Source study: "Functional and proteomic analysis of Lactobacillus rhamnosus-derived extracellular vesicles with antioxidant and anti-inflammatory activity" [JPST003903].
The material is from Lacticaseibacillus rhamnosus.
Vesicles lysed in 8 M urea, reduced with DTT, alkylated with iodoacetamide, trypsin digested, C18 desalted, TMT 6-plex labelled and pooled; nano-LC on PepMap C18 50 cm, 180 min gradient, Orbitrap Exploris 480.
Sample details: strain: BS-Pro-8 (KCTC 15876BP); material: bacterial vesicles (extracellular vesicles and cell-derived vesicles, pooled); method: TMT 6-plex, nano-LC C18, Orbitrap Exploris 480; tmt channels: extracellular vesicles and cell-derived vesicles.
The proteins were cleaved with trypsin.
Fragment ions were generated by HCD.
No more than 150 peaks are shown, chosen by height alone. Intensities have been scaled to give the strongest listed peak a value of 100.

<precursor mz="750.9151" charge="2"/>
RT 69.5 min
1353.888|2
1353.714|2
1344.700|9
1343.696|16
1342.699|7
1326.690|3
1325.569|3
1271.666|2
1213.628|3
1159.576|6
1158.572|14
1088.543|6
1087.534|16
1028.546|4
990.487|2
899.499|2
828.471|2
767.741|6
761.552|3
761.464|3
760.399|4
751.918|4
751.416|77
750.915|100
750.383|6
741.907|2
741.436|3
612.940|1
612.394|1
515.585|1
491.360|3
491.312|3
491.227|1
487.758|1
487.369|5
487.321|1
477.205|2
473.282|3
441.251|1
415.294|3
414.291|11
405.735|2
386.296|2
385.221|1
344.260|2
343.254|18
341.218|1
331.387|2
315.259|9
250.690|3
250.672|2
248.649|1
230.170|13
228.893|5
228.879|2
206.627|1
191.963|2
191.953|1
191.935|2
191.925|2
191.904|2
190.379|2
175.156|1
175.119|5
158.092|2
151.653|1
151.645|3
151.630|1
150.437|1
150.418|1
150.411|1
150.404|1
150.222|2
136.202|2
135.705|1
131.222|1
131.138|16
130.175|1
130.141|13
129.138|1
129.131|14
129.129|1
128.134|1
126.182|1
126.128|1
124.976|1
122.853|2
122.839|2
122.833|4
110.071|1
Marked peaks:
- prec++, 750.92
- prec++ M+1, 751.42
- b(1), 343.25
- y(10), 1087.53
- reporter, 131.14
- reporter, 129.13
- y(11), 1158.57
- reporter, 130.14
- whole tag, 230.17
- b(2), 414.29
- a(1), 315.26
- y(11) M+1, 1159.58
- y(10) M+1, 1088.54
- y(1), 175.12
- b(8), 1028.55
- prec++ M+2, 751.92
- y(7), 760.40
- b(5), 741.44
- y(4), 473.28
- b(2) M+1, 415.29
- b(11), 1326.69
- b(10), 1213.63
- b(1) M+1, 344.26
- a(2), 386.30
- b(6), 828.47
- prec-H2O++, 741.91
- y(1)-NH3, 158.09
- y(9), 990.49
- b(7), 899.50
- b(4), 612.39
- y(3)-NH3, 385.22
- reporter, 128.13
- reporter, 126.13
- reporter, 129.14
- reporter, 129.13
Match: (tmt)-IAPTESAEANLR
Confidence: 99%
Formula: C61[13C]4H110N17[15N]O22; Theoretical neutral mass: 1499.8147 Da; Matched intensity: 73%; Cleavages seen: 10 of 11; Observed mass: 1499.816 Da